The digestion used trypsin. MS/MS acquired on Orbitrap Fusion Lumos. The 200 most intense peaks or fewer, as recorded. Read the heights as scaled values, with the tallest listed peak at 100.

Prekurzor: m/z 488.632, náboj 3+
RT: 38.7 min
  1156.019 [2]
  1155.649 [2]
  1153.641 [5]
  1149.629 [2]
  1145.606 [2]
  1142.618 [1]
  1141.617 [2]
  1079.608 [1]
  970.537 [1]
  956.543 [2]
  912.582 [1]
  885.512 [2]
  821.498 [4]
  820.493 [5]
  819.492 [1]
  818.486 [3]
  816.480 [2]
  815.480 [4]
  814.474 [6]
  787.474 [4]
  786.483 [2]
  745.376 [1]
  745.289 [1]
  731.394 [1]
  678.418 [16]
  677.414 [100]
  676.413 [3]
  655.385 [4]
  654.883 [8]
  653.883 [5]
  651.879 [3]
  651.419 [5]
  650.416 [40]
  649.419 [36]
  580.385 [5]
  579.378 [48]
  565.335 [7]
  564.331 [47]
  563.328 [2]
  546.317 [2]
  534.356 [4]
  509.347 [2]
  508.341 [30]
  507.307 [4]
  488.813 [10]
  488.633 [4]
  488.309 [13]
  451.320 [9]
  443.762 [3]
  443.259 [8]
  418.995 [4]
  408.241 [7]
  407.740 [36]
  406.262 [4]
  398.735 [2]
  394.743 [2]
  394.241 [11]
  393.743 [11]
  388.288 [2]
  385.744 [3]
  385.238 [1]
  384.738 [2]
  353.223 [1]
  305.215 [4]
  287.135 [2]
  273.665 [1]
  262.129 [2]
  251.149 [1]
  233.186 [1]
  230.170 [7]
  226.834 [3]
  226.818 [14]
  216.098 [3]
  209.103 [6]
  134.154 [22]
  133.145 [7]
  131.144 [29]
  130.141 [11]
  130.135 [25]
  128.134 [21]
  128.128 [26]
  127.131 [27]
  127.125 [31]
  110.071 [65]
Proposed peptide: (+304.21)-TTGLHAAGK(+304.21)
Estimated probability: 99%
PTMs: a TMTpro tag on the N-terminus and a TMTpro tag on K9
Formula: C52[13C]14H112N14[15N]4O18
Explained intensity: 83%
Bonds covered: 8 of 8
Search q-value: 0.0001
Observed mass: 1462.874 Da
Residues the ladder does not order: none
Annotated peaks:
m/z 451.320: y1
m/z 508.341: y2
m/z 579.378: y3
m/z 650.416: y4
m/z 787.474: y5
m/z 394.241: y5^2+
m/z 406.262: b1
m/z 507.307: b2
m/z 564.331: b3
m/z 677.414: b4
m/z 814.474: b5
m/z 407.740: b5^2+
m/z 885.512: b6
m/z 443.259: b6^2+
m/z 956.543: b7
m/z 546.317: b3-H2O
m/z 398.735: b5-H2O^2+
m/z 649.419: a4
m/z 786.483: a5
m/z 488.633: parent^3+
m/z 209.103: HA internal
m/z 251.149: LH internal
m/z 110.071: H immonium
m/z 305.215: intact tag
m/z 127.125: reporter ion
m/z 127.131: reporter ion
m/z 128.128: reporter ion
m/z 128.134: reporter ion
m/z 130.135: reporter ion
m/z 130.141: reporter ion
m/z 131.144: reporter ion
m/z 133.145: reporter ion
m/z 134.154: reporter ion
m/z 394.743: y5^2+ isotope
m/z 408.241: b5^2+ isotope
m/z 443.762: b6^2+ isotope
m/z 509.347: y2 isotope
m/z 565.335: b3 isotope
m/z 580.385: y3 isotope
m/z 651.419: y4 isotope
m/z 678.418: b4 isotope
m/z 815.480: b5 isotope
m/z 816.480: b5 2nd isotope